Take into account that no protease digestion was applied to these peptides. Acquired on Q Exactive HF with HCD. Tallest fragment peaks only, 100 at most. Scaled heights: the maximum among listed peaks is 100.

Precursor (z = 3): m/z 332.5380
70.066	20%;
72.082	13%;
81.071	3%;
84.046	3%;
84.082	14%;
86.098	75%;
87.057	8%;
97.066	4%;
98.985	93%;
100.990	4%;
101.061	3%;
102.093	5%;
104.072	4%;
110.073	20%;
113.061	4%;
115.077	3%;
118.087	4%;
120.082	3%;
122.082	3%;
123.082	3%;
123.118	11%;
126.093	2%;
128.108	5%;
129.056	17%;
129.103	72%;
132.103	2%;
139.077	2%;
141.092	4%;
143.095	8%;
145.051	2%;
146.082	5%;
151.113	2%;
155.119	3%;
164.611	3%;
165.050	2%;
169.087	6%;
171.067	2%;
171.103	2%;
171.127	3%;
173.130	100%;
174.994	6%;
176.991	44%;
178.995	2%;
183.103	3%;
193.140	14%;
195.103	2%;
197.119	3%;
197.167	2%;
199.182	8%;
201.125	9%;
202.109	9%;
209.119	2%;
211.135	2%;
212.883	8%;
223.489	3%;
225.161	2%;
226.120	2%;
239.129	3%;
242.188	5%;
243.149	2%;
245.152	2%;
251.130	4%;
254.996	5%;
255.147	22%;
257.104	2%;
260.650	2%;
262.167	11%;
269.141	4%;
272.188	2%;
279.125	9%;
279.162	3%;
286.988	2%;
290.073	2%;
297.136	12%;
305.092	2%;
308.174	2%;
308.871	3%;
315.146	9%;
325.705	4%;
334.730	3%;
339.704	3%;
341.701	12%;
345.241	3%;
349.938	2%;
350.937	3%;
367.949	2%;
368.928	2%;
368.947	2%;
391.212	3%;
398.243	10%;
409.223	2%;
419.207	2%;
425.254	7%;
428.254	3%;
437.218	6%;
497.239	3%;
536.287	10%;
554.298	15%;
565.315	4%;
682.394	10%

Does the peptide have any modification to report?
No, none.

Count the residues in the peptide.
Length: 9 residues.

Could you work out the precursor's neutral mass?
That works out to 994.592 Da: (m/z − 1.00728) × 3.

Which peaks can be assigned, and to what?
Imm-V at 72.08; Imm-E-18 at 84.05; Imm-K-17 at 84.08; Imm-L/I at 86.10; Imm-H at 110.07; y1 at 118.09; a2 at 173.13; b2 at 201.13; y2 at 255.15; GIH internal at 308.17; y6^2 at 341.70; y7^2 at 398.24; y4 at 425.25; LKEG internal at 428.25; EGIH internal at 437.22; y5-18 at 536.29; y5 at 554.30; y6 at 682.39

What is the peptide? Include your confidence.
SLLKEGIHV
Estimated probability: 99%